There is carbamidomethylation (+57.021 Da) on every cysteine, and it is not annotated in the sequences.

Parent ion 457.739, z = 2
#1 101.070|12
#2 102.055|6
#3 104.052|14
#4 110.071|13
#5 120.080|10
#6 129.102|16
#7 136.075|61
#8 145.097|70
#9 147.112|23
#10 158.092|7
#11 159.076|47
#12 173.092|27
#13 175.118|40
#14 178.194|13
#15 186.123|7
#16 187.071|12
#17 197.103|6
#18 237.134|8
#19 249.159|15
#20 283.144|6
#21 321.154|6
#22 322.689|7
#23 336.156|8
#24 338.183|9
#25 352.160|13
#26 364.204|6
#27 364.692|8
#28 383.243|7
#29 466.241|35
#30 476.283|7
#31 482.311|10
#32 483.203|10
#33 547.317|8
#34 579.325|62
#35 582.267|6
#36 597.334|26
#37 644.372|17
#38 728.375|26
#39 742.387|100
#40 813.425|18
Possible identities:
* TAYLQYR | 99%
Mods: none | Elemental formula: C42H63N11O12 | Theoretical neutral mass: 913.4658 Da | Share of listed intensity explained: 57% | Protein match: Carnitine O-acetyltransferase (CRAT, P43155) | Organism: Homo sapiens | Observed mass: 913.463 Da | Stretches of unproven order: none
Labelled peaks:
#1 101.070|12 immonium Q
#2 102.055|6 ?
#3 104.052|14 ?
#4 110.071|13 ?
#5 120.080|10 ?
#6 129.102|16 ?
#7 136.075|61 immonium Y
#8 145.097|70 a(2)
#9 147.112|23 ?
#10 158.092|7 y(1)-NH3
#11 159.076|47 ?
#12 173.092|27 b(2)
#13 175.118|40 y(1)
#14 178.194|13 ?
#15 186.123|7 ?
#16 187.071|12 ?
#17 197.103|6 ?
#18 237.134|8 ?
#19 249.159|15 ?
#20 283.144|6 ?
#21 321.154|6 y(2)-NH3
#22 322.689|7 ?
#23 336.156|8 b(3)
#24 338.183|9 y(2)
#25 352.160|13 ?
#26 364.204|6 ?
#27 364.692|8 ?
#28 383.243|7 ?
#29 466.241|35 y(3)
#30 476.283|7 ?
#31 482.311|10 ?
#32 483.203|10 ?
#33 547.317|8 ?
#34 579.325|62 y(4)
#35 582.267|6 ?
#36 597.334|26 ?
#37 644.372|17 ?
#38 728.375|26 ?
#39 742.387|100 y(5)
#40 813.425|18 y(6)

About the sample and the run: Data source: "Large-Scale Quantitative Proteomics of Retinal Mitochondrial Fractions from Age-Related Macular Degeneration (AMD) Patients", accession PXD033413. The sample was sourced from Homo sapiens. The sample: material: retinal pigment epithelium, organelle-enriched fraction; clinical group: no AMD (Minnesota Grading System stage 1). Enzyme used for proteolysis: trypsin. The mass spectrometer used for acquisition was Orbitrap Fusion Lumos.